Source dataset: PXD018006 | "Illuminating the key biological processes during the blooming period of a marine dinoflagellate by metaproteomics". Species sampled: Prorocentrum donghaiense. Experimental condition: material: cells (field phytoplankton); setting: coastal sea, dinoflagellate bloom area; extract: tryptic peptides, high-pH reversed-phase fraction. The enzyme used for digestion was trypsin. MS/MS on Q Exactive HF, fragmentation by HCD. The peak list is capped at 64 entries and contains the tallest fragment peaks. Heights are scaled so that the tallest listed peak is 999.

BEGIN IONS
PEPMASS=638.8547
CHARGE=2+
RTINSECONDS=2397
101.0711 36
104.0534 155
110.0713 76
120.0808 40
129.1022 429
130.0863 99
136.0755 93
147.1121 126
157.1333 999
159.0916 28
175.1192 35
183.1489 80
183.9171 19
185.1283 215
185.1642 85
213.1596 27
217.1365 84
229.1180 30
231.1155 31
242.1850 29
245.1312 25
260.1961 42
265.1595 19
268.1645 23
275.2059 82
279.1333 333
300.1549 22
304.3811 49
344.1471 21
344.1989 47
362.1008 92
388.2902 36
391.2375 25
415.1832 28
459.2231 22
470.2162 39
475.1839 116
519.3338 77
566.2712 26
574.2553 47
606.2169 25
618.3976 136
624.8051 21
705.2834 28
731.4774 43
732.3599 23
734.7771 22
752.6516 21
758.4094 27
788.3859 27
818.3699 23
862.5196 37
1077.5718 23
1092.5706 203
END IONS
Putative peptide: AIDDMIVMLKK
Posterior probability: 99%
Modifications: none; Chemical formula: C56H101N13O16S2; Precursor mass error: +1.4 ppm; Matched intensity: 72%; Backbone bonds with an ion: 9 of 10; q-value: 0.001; Precursor neutral mass: 1275.695 Da
Peak annotations: {"104.0534": "imm M", "129.1022": "y1-H2O", "130.0863": "y1-NH3", "147.1121": "y1", "157.1333": "a2", "185.1283": "b2", "185.1642": "int(IV-CO)", "213.1596": "int(IV)", "217.1365": "int(MI-CO)", "229.1180": "int(ID)", "231.1155": "int(VM)", "242.1850": "int(LK)", "245.1312": "int(MI)", "275.2059": "y2", "300.1549": "b3", "344.1989": "int(MIV)", "362.1008": "int(DDM)", "388.2902": "y3", "415.1832": "b4", "459.2231": "int(DMIV)", "475.1839": "int(IDDM)", "519.3338": "y4", "618.3976": "y5", "731.4774": "y6", "862.5196": "y7", "1092.5706": "y9"}